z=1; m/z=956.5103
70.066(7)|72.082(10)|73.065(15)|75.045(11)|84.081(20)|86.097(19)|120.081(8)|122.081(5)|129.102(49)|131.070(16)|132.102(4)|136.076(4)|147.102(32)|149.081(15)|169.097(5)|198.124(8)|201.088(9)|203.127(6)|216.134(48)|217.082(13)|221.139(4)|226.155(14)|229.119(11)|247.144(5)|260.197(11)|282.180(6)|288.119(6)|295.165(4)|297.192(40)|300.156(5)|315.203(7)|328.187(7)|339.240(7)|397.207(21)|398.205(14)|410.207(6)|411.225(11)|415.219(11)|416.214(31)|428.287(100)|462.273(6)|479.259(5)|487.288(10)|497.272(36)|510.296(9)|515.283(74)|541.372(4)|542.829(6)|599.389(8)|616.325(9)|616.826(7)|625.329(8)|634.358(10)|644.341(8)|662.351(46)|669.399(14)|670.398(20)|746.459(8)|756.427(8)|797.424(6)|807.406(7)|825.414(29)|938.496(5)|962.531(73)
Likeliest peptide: AESKVFYL 99%
Formula: C46H69N9O13
Calculated monoisotopic mass: 955.5015 Da
Precursor mass error: +1.6 ppm
Bond coverage: 6 of 7
Protein: 14-3-3 protein zeta/delta (YWHAZ, P63104)
Location: 112-119
Protein's organism: Homo sapiens
Observed mass: 955.503 Da
Order not fixed by the main ion series: A1-E2
Peaks accounted for:
imm(V) 72.082
imm(K-NH3) 84.081
imm(L/I) 86.097
imm(F) 120.081
y1 132.102
imm(Y) 136.076
b2 201.088
b3 288.119
y2 295.165
SKV-H2O internal 297.192
SKV internal 315.203
b4-H2O 398.205
VFY internal 410.207
b4 416.214
SKVF internal 462.273
a5 487.288
b5-H2O 497.272
b5 515.283
a6 634.358
b6-H2O 644.341
b6 662.351
y5 669.399
y6 756.427
a7 797.424
b7-H2O 807.406
b7 825.414
precursor-H2O 938.496

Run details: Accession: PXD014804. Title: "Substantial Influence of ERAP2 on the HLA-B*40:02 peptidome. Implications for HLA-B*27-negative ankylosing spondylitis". Species: Homo sapiens. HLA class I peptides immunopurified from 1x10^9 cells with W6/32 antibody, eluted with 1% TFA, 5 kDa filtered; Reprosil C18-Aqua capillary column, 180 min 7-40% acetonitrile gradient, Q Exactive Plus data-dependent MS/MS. Was there a digestion step? No, the peptides were measured without protease treatment. Peptides were fragmented with HCD.